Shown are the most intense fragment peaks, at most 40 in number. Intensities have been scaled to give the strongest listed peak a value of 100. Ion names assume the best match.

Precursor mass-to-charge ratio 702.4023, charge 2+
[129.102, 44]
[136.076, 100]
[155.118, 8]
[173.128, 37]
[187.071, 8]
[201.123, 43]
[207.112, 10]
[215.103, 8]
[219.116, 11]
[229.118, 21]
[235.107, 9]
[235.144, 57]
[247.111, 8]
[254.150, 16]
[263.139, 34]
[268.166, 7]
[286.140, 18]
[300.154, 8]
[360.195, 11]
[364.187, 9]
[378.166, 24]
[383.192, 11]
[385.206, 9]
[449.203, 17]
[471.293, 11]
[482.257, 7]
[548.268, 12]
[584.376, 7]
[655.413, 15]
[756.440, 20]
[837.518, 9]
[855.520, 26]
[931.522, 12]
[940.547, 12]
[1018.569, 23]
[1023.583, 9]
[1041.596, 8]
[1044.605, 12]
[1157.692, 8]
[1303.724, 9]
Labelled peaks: a2 = 219.116 | b2 = 247.111 | b3 = 360.195 | y8 = 931.522 | y9 = 1044.605 | y10 = 1157.692
Suggested sequence: M[Oxidation]VIITALETIQR
Confidence in the match: 90%
Mods: oxidation on M1 | Elemental formula: C61H110N16O19S | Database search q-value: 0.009 | Precursor neutral mass: 1402.790 Da | Order not shown by the fragments: M1-V2, T5-R12

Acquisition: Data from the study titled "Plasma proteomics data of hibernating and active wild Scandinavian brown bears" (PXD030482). The specimen is from Ursus arctos arctos. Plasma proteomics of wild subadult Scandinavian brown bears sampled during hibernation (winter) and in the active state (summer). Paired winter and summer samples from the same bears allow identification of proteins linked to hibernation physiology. Conditions of this sample: material: blood plasma (EDTA); extract: 50K MWCO filter permeate. Peptides were produced with trypsin as the protease. Note that the data were acquired on Q Exactive HF with HCD fragmentation.